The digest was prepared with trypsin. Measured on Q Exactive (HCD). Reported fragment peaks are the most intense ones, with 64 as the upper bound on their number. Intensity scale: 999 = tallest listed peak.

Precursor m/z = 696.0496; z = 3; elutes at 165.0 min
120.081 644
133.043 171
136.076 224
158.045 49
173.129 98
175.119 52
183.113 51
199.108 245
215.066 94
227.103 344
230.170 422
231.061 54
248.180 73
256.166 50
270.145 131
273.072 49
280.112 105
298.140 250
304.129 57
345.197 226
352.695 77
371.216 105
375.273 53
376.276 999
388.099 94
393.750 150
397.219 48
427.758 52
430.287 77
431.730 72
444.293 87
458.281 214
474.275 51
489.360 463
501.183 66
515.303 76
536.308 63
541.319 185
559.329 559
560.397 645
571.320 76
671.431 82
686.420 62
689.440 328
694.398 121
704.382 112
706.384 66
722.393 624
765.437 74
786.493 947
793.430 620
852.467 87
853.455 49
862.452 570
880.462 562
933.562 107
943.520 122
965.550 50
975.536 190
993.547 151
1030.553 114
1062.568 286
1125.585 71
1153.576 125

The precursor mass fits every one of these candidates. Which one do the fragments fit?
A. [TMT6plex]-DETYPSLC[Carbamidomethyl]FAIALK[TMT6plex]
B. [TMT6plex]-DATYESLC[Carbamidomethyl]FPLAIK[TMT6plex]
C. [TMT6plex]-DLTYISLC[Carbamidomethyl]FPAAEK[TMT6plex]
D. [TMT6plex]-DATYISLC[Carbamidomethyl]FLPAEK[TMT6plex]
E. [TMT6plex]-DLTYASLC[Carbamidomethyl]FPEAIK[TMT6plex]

E, i.e. [TMT6plex]-DLTYASLC[Carbamidomethyl]FPEAIK[TMT6plex]. Matches among the b and y ions: 4 for A, 4 for B, 5 for C, 9 for D and 15 for E.

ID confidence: 0.99
Fragment annotation:
120.081,Imm-F
133.043,Imm-C(cam)
136.076,Imm-Y
199.108,internal PE-CO
227.103,internal PE
230.170,intact tag
298.140,internal PEA
345.197,b1
376.276,y1
393.750,y5(2+)
430.287,a2
458.281,b2
489.360,y2
541.319,b3-H2O
559.329,b3
560.397,y3
671.431,y4-H2O
689.440,y4
694.398,a4
704.382,b4-H2O
722.393,b4
765.437,a5
786.493,y5
793.430,b5
852.467,a6
862.452,b6-H2O
880.462,b6
933.562,y6
965.550,a7
975.536,b7-H2O
993.547,b7
1125.585,a8
1153.576,b8